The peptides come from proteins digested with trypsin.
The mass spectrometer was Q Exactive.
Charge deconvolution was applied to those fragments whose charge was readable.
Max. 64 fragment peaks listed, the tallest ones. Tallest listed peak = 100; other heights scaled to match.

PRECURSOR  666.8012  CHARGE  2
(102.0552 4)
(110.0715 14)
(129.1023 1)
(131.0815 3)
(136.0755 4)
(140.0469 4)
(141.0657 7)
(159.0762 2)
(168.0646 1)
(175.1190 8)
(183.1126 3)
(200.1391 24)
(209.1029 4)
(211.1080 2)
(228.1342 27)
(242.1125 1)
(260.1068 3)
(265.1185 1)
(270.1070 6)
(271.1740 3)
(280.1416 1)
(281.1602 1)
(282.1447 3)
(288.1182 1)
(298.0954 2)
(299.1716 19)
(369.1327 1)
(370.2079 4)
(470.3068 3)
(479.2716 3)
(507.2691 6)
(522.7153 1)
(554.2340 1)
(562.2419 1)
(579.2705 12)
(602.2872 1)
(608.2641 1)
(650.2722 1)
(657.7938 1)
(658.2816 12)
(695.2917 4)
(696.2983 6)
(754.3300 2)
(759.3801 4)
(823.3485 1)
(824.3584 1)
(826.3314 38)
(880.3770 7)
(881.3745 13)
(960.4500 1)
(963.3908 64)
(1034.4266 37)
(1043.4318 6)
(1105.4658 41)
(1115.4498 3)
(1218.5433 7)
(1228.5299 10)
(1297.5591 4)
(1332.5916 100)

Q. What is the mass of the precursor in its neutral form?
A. Neutral mass = 2 × (m/z − 1.00728) = 1331.588 Da.

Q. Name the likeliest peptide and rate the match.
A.
- NLAAHC[+57.0215]SPC[+57.0215]FR (99%)

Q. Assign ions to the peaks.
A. y1 175.12 | y4 579.27 | y6 826.33 | y7 963.39 | y8 1034.43 | y9 1105.47 | y10 1218.54 | b2 228.13 | b3 299.17 | b4 370.21 | b5 507.27 | b7 754.33 | y4-NH3 562.24 | b2-NH3 211.11 | b3-H2O 281.16 | b3-NH3 282.14 | b6-NH3 650.27 | a2 200.14 | a3 271.17 | a5 479.27 | p-H2O 2+ 657.79 | p-NH3 2+ 658.28 | p 1332.59 | int(AH) 209.10 | int(AAH) 280.14 | int(HC[+57.0215]) 298.10 | int(AHC[+57.0215]) 369.13 | imm H 110.07

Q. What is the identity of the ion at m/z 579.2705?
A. You are looking at y4 at m/z 579.2705, which corresponds to the last 4 residues (PCFR), charge 1+.

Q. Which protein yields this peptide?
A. Small ribosomal subunit protein uS17 (NEMVEDRAFT_v1g239074, A7RL80), residues 106 to 116.

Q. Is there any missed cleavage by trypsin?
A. None.

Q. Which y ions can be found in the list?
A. y1, y4, y6, y7, y8, y9 and y10.